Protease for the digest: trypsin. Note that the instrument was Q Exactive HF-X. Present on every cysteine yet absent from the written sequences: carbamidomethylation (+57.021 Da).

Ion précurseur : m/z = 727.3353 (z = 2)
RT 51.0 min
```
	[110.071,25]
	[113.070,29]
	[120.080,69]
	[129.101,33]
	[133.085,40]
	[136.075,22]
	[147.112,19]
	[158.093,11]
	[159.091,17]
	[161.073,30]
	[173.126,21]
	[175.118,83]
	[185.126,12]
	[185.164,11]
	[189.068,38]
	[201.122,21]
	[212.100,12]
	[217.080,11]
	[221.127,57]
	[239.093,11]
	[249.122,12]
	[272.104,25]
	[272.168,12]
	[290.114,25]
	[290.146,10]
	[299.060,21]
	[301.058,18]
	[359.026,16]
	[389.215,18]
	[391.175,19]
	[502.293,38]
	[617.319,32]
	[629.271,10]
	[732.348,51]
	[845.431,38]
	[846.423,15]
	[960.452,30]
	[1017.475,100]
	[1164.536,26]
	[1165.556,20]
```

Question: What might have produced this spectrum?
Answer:
  GMTFGDIDDIVDR - 99%

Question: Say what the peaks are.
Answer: 175.118 (y1); 290.146 (y2); 389.215 (y3); 502.293 (y4); 617.319 (y5); 732.348 (y6); 845.431 (y7); 960.452 (y8); 1017.475 (y9); 189.068 (b2); 290.114 (b3); 1164.536 (b11); 158.093 (y1-NH3); 272.104 (b3-H2O); 161.073 (a2); 221.127 (int(TF-CO)); 249.122 (int(TF)); 120.080 (imm F)

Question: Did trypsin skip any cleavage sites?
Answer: No, none.

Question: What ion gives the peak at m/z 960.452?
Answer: The identity of the m/z 960.452 peak is y8: the last 8 residues (DIDDIVDR), charge 1+.